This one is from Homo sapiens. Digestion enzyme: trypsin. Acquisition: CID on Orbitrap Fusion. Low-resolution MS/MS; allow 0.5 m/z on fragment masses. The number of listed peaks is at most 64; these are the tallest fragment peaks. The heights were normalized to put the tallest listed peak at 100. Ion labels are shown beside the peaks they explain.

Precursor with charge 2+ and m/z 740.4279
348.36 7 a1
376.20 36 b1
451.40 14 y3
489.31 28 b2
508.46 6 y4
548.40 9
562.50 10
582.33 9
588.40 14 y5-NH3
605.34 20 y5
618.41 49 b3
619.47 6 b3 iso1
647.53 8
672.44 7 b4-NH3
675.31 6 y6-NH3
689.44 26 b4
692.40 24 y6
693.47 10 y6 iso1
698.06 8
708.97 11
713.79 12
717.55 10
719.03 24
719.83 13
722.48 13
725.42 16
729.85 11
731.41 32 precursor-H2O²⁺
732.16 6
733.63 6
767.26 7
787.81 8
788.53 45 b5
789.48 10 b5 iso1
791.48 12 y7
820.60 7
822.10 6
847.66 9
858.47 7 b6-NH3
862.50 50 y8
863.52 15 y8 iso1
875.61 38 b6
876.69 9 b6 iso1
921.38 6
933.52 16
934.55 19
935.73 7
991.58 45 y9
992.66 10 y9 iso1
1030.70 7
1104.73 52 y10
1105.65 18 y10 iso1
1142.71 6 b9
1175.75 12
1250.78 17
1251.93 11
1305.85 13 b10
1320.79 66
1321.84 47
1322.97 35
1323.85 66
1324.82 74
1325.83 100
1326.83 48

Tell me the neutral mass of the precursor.
A neutral mass of 1478.841 Da follows from (m/z − 1.00728) × 2.

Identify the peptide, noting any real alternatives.
(+304.21)-AIEAVSPGLYR (firm)

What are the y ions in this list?
y3, y4, y5, y6, y7, y8, y9 and y10.

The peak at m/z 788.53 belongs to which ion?
The peak at m/z 788.53 comes from b5, that is, the first 5 residues (AIEAV), charge 1+.